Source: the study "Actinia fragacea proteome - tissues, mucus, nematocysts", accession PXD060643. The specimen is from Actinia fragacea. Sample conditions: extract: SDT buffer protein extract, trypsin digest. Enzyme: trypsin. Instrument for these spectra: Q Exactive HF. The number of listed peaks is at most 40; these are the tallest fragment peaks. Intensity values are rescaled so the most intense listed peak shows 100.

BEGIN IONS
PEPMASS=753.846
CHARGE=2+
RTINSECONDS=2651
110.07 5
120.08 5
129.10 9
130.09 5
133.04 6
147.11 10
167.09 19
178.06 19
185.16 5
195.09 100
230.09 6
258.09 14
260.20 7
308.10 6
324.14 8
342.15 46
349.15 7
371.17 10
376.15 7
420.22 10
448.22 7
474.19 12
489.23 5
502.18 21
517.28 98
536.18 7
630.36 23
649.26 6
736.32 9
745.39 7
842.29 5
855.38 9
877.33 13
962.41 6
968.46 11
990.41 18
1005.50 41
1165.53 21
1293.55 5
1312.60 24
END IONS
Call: GHFC[+57.0215]PYDIPC[+57.0215]LK
Chance of being right: 99%
Chemical formula: C68H99N17O18S2; Explained intensity: 87%; Backbone bonds with an ion: 9 of 11
Identified fragments:
ion	m/z
y1	147.11
y2	260.20
y3	420.22
y4	517.28
y5	630.36
y6	745.39
y8	1005.50
y9	1165.53
y10	1312.60
b2	195.09
b3	342.15
b4	502.18
b7	877.33
b8	990.41
y1-H2O	129.10
y1-NH3	130.09
b3-H2O	324.14
a2	167.09
a4	474.19
a8	962.41
int. C[+57.0215]P-CO	230.09
int. C[+57.0215]P	258.09
int. FC[+57.0215]	308.10
int. IPC[+57.0215]	371.17
int. PYD	376.15
int. PYDI	489.23
int. C[+57.0215]PYD	536.18
H immonium	110.07
F immonium	120.08
C(cam) immonium	133.04